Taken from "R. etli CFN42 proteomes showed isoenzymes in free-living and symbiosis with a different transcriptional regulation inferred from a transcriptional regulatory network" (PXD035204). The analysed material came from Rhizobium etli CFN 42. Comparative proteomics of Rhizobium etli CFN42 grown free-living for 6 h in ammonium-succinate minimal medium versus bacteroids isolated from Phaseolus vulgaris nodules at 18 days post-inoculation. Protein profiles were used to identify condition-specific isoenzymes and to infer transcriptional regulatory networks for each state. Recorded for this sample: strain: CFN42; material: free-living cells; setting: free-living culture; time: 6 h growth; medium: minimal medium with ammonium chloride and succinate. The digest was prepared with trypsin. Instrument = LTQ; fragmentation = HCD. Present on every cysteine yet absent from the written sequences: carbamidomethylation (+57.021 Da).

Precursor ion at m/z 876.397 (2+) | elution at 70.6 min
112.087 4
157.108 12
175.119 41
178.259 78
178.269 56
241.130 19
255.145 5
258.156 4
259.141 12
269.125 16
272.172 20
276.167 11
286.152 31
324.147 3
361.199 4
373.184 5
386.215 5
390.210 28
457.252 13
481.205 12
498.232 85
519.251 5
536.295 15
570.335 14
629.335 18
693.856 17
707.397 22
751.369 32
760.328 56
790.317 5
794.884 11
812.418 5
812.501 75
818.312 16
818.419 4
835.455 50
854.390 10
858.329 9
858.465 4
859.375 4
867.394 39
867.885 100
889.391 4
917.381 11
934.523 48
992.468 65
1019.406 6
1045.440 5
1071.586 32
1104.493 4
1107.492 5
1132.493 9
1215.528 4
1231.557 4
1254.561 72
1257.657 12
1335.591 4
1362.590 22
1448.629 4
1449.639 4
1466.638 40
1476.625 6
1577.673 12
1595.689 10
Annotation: 175.119 (y1 +R); 276.167 (y2 +T); 390.210 (y3 +N); 519.251 (y4 +E); 992.468 (y9); 1107.492 (y10 +D); 1254.561 (y11 +F); 1466.638 (y13 +PD); 1595.689 (y14 +E); 286.152 (b2 +RE); 498.232 (b4 +PD); 760.328 (b6 +FD); 1019.406 (b9 +DGS); 1132.493 (b10 +L); 1362.590 (b12 +TE); 1476.625 (b13 +N); 1577.673 (b14 +T); 157.108 (y1-H2O); 259.141 (y2-NH3); 373.184 (y3-NH3); 1448.629 (y13-H2O); 269.125 (b2-NH3); 481.205 (b4-NH3); 858.329 (b7-NH3); 1215.528 (b11-H2O); 258.156 (a2); 1104.493 (a10); 867.394 (parent-H2O++); 867.885 (parent-NH3++); 112.087 (imm R-NH3); 1449.639 (y13-H2O isotope)
Leading candidate: REPDFDDGSLTENTR
Probability correct: 99%
Mods: none; Calculated monoisotopic mass: 1750.7758 Da; Backbone bonds with an ion: 11 of 14; Species: Rhizobium etli; Observed mass: 1750.779 Da; Order taken from the database: P3-D4, D7-S9